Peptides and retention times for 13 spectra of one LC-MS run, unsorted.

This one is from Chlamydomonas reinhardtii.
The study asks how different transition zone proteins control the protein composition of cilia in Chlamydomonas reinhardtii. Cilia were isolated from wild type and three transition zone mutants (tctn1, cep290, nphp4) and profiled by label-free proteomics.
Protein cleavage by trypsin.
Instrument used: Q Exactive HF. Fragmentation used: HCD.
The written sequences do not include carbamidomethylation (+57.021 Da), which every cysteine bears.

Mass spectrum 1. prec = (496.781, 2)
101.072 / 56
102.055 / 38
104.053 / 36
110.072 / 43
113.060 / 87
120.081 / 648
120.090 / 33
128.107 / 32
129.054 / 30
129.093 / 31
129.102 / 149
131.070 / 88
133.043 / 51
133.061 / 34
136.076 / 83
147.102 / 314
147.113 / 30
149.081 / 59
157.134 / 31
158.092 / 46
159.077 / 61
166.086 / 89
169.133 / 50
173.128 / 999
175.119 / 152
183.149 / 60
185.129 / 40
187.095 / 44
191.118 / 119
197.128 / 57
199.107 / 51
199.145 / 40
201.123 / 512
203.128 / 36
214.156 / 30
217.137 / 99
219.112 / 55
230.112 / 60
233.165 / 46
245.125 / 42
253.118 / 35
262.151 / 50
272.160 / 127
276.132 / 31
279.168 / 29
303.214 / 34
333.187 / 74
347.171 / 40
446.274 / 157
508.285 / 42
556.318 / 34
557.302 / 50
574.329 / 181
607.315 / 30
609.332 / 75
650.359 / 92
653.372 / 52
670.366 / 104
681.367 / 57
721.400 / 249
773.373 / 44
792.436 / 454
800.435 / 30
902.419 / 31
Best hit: SLAFQLASR
Estimated confidence: very strong, 99%
Alternatives: n/a
Annotation: immonium Q at 101.072 | immonium F at 120.081 | internal LA-CO at 157.134 | y1-NH3 at 158.092 | internal AS at 159.077 | a2 at 173.128 | y1 at 175.119 | internal LA at 185.129 | internal AF-CO at 191.118 | b2 at 201.123 | internal AF at 219.112 | y2-NH3 at 245.125 | y2 at 262.151 | b3 at 272.160 | internal FQ at 276.132 | y3 at 333.187 | internal AFQ at 347.171 | y4 at 446.274 | y5-H2O at 556.318 | y5-NH3 at 557.302 | y5 at 574.329 | y6 at 721.400 | y7 at 792.436 | b8-H2O at 800.435
Retention time: 70.2 min

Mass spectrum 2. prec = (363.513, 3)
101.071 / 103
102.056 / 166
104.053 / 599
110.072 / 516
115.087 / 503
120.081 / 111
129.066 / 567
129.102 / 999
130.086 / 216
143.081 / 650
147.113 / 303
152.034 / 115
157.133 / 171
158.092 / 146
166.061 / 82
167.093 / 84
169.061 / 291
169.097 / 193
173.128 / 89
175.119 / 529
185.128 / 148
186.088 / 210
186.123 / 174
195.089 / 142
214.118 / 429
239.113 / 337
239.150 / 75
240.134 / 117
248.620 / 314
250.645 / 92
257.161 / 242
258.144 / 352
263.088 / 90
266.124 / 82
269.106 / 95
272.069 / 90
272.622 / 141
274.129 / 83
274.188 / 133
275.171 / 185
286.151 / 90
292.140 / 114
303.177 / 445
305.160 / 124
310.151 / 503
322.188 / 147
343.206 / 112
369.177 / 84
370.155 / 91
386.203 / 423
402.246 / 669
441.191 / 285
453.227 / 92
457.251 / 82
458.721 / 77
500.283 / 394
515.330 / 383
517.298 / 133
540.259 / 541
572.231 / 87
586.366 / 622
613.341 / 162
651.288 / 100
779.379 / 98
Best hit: ATHMMLEQK
Estimated confidence: very strong, 99%
Alternatives: n/a
Annotation: immonium Q at 101.071 | immonium E at 102.056 | immonium M at 104.053 | immonium H at 110.072 | y1-H2O at 129.102 | y1-NH3 at 130.086 | y1 at 147.113 | y2-H2O at 257.161 | y2-NH3 at 258.144 | y2 at 275.171 | b3-H2O at 292.140 | b3 at 310.151 | internal THM at 370.155 | y3-H2O at 386.203 | b4 at 441.191 | y7(2+) at 458.721 | y4 at 517.298 | b5 at 572.231 | y6 at 779.379
Retention time: 9.0 min

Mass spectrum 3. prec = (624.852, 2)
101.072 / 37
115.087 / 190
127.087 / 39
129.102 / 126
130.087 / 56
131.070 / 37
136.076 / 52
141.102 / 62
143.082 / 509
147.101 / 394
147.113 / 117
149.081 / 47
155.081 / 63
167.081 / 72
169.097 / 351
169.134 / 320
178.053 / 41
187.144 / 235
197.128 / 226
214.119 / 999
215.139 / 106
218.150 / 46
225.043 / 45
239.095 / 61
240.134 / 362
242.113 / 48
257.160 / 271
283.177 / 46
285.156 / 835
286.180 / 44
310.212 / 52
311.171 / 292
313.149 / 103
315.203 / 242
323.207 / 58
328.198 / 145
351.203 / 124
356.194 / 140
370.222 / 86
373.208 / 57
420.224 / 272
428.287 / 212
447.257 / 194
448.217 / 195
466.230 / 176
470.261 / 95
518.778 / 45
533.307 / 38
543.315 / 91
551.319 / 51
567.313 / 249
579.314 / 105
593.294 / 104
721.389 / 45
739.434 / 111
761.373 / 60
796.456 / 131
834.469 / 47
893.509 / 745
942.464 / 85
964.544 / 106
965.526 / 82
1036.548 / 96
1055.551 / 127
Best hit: AAAAAPGPVDLPAK
Estimated confidence: very strong, 99%
Alternatives: n/a
Annotation: a2 at 115.087 | internal PG-CO at 127.087 | y1-H2O at 129.102 | y1-NH3 at 130.087 | internal AP-CO at 141.102 | b2 at 143.082 | y1 at 147.113 | internal PG at 155.081 | internal AP at 169.097 | internal PV-CO at 169.134 | internal PV at 197.128 | b3 at 214.119 | y2 at 218.150 | internal AAP at 240.134 | a4 at 257.160 | b4 at 285.156 | internal AAAP at 311.171 | y3 at 315.203 | a5 at 328.198 | internal PGPV at 351.203 | b5 at 356.194 | y7(2+) at 370.222 | y4 at 428.287 | y9(2+) at 447.257 | internal PGPVD at 466.230 | y5 at 543.315 | internal PGPVDL at 579.314 | y7 at 739.434 | y8 at 796.456 | y9 at 893.509 | y10 at 964.544
Probably mixed in: TLAMIKPDAYK, charge 2, m/z 625.85; its peaks: b2 at 215.139 | y5 at 593.294 | y6 at 721.389 | y7 at 834.469 | y9 at 1036.548
Retention time: 55.5 min

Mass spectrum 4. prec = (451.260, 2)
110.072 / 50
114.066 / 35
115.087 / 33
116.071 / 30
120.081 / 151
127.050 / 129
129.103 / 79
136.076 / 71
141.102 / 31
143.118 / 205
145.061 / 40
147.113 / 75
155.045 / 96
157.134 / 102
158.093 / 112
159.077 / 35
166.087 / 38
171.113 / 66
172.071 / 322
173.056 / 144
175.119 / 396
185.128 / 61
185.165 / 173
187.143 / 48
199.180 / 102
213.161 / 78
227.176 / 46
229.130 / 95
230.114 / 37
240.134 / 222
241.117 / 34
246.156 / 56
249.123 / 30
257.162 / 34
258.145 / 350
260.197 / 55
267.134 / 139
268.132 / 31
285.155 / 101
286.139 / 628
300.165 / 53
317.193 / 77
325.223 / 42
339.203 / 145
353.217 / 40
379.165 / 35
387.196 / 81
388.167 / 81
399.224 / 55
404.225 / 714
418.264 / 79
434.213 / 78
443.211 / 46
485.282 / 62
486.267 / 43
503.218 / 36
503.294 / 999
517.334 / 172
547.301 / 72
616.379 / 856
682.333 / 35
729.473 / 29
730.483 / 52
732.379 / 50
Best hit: DGLLVSAAR
Estimated confidence: very strong, 99%
Alternatives: n/a
Annotation: internal GL-CO at 143.118 | a2 at 145.061 | b2-H2O at 155.045 | y1-NH3 at 158.093 | internal SA at 159.077 | internal GL at 171.113 | b2 at 173.056 | y1 at 175.119 | internal LV-CO at 185.165 | internal LL-CO at 199.180 | internal LV at 213.161 | internal LL at 227.176 | y2-NH3 at 229.130 | internal SAA at 230.114 | y2 at 246.156 | a3 at 258.145 | b3-H2O at 268.132 | b3 at 286.139 | y3-NH3 at 300.165 | y3 at 317.193 | y4-NH3 at 387.196 | b4 at 399.224 | y4 at 404.225 | y5-H2O at 485.282 | y5-NH3 at 486.267 | y5 at 503.294 | y6 at 616.379
Retention time: 40.4 min

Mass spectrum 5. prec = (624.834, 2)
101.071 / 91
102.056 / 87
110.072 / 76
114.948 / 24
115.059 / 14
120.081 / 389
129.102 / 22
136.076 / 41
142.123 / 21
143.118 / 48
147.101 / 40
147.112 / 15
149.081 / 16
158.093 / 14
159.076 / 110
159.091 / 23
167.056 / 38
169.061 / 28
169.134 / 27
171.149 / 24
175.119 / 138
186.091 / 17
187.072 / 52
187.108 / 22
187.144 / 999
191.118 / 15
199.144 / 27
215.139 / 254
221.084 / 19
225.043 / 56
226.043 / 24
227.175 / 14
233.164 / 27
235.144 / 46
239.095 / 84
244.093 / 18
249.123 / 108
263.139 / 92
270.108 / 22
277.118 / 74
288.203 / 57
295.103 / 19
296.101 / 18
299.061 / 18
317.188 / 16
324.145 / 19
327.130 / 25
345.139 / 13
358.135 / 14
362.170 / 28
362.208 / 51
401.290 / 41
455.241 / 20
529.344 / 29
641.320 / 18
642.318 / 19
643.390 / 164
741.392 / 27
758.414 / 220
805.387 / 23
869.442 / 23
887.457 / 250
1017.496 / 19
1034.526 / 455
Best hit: TLFEDNQLLR
Estimated confidence: very strong, 99%
Alternatives: n/a
Annotation: immonium Q at 101.071 | immonium E at 102.056 | immonium F at 120.081 | y1-NH3 at 158.093 | y1 at 175.119 | a2 at 187.144 | b2 at 215.139 | internal LL at 227.175 | internal FE-CO at 249.123 | internal FE at 277.118 | y2 at 288.203 | internal DNQ at 358.135 | b3 at 362.208 | y3 at 401.290 | y4 at 529.344 | y5 at 643.390 | y6-NH3 at 741.392 | y6 at 758.414 | y7-H2O at 869.442 | y7 at 887.457 | y8-NH3 at 1017.496 | y8 at 1034.526
Retention time: 103.3 min

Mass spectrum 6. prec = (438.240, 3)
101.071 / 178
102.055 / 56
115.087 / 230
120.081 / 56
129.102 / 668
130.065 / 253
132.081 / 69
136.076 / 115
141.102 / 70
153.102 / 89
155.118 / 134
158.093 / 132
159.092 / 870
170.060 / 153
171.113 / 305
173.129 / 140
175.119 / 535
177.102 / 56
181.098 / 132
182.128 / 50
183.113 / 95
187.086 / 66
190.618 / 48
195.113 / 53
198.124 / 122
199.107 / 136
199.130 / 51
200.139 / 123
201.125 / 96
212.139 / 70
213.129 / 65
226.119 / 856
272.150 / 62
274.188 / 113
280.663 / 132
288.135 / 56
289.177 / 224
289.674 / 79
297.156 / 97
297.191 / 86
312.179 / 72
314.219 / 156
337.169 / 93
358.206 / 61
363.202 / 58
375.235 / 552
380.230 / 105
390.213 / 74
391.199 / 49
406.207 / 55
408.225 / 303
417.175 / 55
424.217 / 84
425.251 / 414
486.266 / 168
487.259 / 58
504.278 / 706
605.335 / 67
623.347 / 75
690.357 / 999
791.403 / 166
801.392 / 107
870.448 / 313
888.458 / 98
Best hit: KAPQPTWETVR
Estimated confidence: very strong, 99%
Alternatives: n/a
Annotation: immonium Q at 101.071 | immonium E at 102.055 | y1-NH3 at 158.093 | immonium W at 159.092 | internal PT-CO at 171.113 | internal TV-CO at 173.129 | y1 at 175.119 | internal PT-H2O at 181.098 | b2-H2O at 182.128 | b2-NH3 at 183.113 | internal PQ-CO at 198.124 | internal PT at 199.107 | b2 at 200.139 | internal TV at 201.125 | b4(2+) at 213.129 | internal PQ at 226.119 | y2 at 274.188 | internal TW at 288.135 | internal APQ at 297.156 | b3 at 297.191 | b6(2+) at 312.179 | y5-NH3(2+) at 337.169 | y3-NH3 at 358.206 | y3 at 375.235 | b4-NH3 at 408.225 | internal TWE at 417.175 | internal PQPT at 424.217 | b4 at 425.251 | y4-H2O at 486.266 | y4 at 504.278 | b6-H2O at 605.335 | b6 at 623.347 | y5 at 690.357 | y6 at 791.403 | y7-H2O at 870.448 | y7 at 888.458
Retention time: 26.4 min

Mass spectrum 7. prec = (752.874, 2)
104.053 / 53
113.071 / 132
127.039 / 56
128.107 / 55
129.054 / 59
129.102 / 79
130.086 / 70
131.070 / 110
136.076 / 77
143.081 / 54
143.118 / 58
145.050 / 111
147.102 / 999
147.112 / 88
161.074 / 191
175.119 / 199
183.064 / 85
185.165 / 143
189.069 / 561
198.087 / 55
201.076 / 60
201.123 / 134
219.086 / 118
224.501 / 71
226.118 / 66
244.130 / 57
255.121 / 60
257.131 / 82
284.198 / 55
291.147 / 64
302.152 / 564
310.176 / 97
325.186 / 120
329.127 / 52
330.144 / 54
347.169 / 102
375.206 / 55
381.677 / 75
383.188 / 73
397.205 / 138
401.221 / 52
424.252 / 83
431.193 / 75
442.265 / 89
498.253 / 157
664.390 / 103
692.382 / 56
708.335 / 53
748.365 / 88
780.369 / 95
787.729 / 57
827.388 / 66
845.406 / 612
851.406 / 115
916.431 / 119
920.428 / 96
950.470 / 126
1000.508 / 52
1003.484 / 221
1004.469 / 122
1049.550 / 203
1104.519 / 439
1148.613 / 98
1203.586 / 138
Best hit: GMIVTSAPSYTSYK
Estimated confidence: very strong, 99%
Alternatives: n/a
Annotation: immonium M at 104.053 | y1-H2O at 129.102 | y1-NH3 at 130.086 | immonium Y at 136.076 | y1 at 147.112 | a2 at 161.074 | b2 at 189.069 | internal VT at 201.123 | b3 at 302.152 | y2 at 310.176 | y3 at 397.205 | b4 at 401.221 | y4 at 498.253 | y7-H2O at 827.388 | y7 at 845.406 | y8 at 916.431 | y9 at 1003.484 | y10 at 1104.519 | y11 at 1203.586
Retention time: 80.9 min

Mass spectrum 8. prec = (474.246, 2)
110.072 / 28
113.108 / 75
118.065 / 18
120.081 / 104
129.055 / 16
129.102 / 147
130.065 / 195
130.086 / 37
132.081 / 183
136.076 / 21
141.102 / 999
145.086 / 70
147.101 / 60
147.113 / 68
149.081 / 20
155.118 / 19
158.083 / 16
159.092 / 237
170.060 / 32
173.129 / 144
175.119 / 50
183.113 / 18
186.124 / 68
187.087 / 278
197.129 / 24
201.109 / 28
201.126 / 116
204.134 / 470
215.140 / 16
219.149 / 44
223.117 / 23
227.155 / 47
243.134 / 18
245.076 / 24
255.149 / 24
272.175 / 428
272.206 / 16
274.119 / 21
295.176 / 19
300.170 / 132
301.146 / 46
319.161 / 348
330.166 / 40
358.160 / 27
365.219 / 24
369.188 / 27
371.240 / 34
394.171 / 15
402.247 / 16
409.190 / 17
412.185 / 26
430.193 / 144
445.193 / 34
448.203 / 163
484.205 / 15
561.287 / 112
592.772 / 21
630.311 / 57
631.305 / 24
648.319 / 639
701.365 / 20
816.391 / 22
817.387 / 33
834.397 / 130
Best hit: LWSLEDGK
Estimated confidence: very strong, 99%
Alternatives: n/a
Annotation: y1-H2O at 129.102 | y1-NH3 at 130.086 | y1 at 147.113 | immonium W at 159.092 | y2-H2O at 186.124 | y2 at 204.134 | internal LE-CO at 215.140 | internal LE at 243.134 | internal ED at 245.076 | a2 at 272.175 | internal WS at 274.119 | b2 at 300.170 | y3 at 319.161 | internal SLE at 330.166 | internal LED at 358.160 | b3-H2O at 369.188 | y7-NH3(2+) at 409.190 | y4-H2O at 430.193 | internal SLED at 445.193 | y4 at 448.203 | y5 at 561.287 | y6-H2O at 630.311 | y6 at 648.319 | y7-H2O at 816.391 | y7 at 834.397
Retention time: 55.5 min

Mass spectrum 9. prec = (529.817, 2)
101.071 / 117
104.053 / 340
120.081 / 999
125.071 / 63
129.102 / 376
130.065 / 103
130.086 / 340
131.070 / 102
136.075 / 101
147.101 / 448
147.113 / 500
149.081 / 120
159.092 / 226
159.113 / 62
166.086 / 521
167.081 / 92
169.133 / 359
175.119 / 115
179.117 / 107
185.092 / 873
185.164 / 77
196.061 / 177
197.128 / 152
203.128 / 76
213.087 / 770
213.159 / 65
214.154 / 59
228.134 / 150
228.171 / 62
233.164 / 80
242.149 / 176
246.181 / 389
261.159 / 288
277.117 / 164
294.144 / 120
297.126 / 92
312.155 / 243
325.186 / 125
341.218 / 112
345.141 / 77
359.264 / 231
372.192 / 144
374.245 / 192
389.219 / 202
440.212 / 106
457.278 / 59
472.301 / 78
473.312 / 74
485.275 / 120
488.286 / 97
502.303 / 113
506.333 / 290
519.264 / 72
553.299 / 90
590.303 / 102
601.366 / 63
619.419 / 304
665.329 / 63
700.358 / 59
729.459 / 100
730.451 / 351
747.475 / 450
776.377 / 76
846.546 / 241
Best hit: DPVQLFLVK
Estimated confidence: very strong, 99%
Alternatives: n/a
Annotation: immonium Q at 101.071 | immonium F at 120.081 | y1-H2O at 129.102 | y1-NH3 at 130.086 | y1 at 147.113 | internal PV-CO at 169.133 | a2 at 185.092 | internal LV-CO at 185.164 | internal PV at 197.128 | b2 at 213.087 | internal LV at 213.159 | internal QL-CO at 214.154 | internal VQ at 228.134 | y2-H2O at 228.171 | internal LF-CO at 233.164 | internal QL at 242.149 | y2 at 246.181 | internal LF at 261.159 | b3-H2O at 294.144 | b3 at 312.155 | internal PVQ at 325.186 | internal VQL at 341.218 | y3 at 359.264 | y6(2+) at 374.245 | internal QLF at 389.219 | b4 at 440.212 | y8(2+) at 472.301 | internal LFLV at 473.312 | internal VQLF at 488.286 | internal QLFL at 502.303 | y4 at 506.333 | b5 at 553.299 | y5 at 619.419 | b6 at 700.358 | y6-NH3 at 730.451 | y6 at 747.475 | y7 at 846.546
Retention time: 113.3 min

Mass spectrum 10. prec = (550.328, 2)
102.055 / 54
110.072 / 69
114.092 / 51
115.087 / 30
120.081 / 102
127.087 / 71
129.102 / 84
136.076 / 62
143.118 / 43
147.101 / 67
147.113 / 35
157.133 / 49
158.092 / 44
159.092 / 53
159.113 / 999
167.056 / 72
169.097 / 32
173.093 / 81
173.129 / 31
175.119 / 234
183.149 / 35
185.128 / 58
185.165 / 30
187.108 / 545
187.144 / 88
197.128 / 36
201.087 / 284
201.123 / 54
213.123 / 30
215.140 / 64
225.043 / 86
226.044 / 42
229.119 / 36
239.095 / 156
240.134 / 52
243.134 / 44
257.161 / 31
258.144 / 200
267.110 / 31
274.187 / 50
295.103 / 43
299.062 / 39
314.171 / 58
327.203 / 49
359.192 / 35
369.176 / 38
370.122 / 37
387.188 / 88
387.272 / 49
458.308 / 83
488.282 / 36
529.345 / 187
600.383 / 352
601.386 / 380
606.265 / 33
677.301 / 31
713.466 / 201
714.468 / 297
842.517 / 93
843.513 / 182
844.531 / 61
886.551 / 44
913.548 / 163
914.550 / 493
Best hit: SVAEIAAALVR
Estimated confidence: very strong, 99%
Alternatives: n/a
Annotation: immonium E at 102.055 | internal IA-CO at 157.133 | y1-NH3 at 158.092 | a2 at 159.113 | b2-H2O at 169.097 | internal AE-CO at 173.093 | y1 at 175.119 | internal IA at 185.128 | b2 at 187.108 | internal AE at 201.087 | internal EI-CO at 215.140 | b3-H2O at 240.134 | internal EI at 243.134 | y2-NH3 at 257.161 | b3 at 258.144 | y2 at 274.187 | internal AEI at 314.171 | internal IAAA at 327.203 | a4 at 359.192 | b4-H2O at 369.176 | b4 at 387.188 | y3 at 387.272 | y4 at 458.308 | y5 at 529.345 | y6 at 600.383 | y7 at 713.466 | y8 at 842.517 | y9 at 913.548
Retention time: 111.3 min

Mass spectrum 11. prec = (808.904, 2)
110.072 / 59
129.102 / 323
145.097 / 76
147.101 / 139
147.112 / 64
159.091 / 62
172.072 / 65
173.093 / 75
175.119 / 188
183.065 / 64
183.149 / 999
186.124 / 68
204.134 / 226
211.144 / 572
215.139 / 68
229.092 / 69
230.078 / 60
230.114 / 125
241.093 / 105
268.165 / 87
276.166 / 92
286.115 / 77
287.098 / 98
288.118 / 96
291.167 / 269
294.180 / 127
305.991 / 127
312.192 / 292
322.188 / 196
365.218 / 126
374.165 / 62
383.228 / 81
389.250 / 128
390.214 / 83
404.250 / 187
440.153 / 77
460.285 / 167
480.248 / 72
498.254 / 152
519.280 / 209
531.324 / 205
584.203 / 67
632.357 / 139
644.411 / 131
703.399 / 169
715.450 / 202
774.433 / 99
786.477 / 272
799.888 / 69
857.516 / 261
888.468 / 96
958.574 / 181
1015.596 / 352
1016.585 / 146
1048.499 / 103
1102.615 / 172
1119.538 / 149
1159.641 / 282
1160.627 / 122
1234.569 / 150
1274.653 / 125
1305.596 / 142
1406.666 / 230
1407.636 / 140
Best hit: GGGGGGDGSGTAAALAALTR
Estimated confidence: very strong, 99%
Alternatives: n/a
Annotation: b3 at 172.072 | y1 at 175.119 | b4 at 229.092 | internal GGD at 230.078 | internal GTA at 230.114 | y2 at 276.166 | b5 at 286.115 | internal GGGD at 287.098 | y3 at 389.250 | b7-H2O at 440.153 | y4 at 460.285 | y5 at 531.324 | b9-H2O at 584.203 | y6 at 644.411 | y7 at 715.450 | y8 at 786.477 | precursor-H2O(2+) at 799.888 | y9 at 857.516 | y10 at 958.574 | y11 at 1015.596 | y12 at 1102.615 | y13 at 1159.641 | y14 at 1274.653
Retention time: 93.1 min

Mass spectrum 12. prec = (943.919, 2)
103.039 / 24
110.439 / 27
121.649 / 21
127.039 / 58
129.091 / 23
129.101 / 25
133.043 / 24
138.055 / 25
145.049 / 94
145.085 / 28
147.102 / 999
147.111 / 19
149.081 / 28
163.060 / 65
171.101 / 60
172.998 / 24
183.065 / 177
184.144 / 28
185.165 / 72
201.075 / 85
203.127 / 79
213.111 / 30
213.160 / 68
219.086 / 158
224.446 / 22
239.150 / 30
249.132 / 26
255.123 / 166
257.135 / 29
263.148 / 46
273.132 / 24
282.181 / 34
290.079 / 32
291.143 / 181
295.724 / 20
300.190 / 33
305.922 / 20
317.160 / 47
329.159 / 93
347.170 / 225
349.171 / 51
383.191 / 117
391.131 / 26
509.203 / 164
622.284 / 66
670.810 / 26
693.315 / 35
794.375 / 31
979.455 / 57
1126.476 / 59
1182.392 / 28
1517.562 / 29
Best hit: VLSACETM(+15.99)GGATAICSDK
Estimated confidence: very strong, 99%
Alternatives: n/a
Annotation: y1-H2O at 129.101 | immonium C(cam) at 133.043 | y1 at 147.111 | a2 at 185.165 | b2 at 213.160 | b3-H2O at 282.181 | b3 at 300.190 | y3 at 349.171 | y4 at 509.203 | y5 at 622.284 | y6 at 693.315 | y7 at 794.375 | y10 at 979.455 | y11 at 1126.476
Retention time: 45.5 min

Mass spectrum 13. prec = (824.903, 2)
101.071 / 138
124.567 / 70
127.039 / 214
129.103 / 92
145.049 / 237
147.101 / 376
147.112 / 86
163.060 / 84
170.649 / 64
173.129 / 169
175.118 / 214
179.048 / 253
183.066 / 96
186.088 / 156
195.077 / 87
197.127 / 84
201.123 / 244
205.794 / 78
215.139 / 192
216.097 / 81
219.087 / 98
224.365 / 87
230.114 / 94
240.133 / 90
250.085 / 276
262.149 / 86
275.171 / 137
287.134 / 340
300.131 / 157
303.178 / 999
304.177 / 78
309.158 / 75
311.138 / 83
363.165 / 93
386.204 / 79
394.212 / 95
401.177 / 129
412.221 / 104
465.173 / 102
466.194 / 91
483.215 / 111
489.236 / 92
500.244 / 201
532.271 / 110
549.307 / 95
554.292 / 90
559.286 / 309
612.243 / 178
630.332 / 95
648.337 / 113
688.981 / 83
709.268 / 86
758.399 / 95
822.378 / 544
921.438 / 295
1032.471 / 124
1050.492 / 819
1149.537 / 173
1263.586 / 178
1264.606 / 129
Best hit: VTGQNVEVTTMADQR
Estimated confidence: very strong, 99%
Alternatives: n/a
Annotation: immonium Q at 101.071 | a2 at 173.129 | y1 at 175.118 | internal GQ at 186.088 | b2 at 201.123 | b3-H2O at 240.133 | internal TGQ at 287.134 | internal GQN at 300.131 | y2 at 303.178 | b4 at 386.204 | y3-NH3 at 401.177 | b5-NH3 at 483.215 | y4 at 489.236 | b5 at 500.244 | y7 at 822.378 | y8 at 921.438 | y9-H2O at 1032.471 | y9 at 1050.492 | y10 at 1149.537 | y11 at 1263.586
Retention time: 45.2 min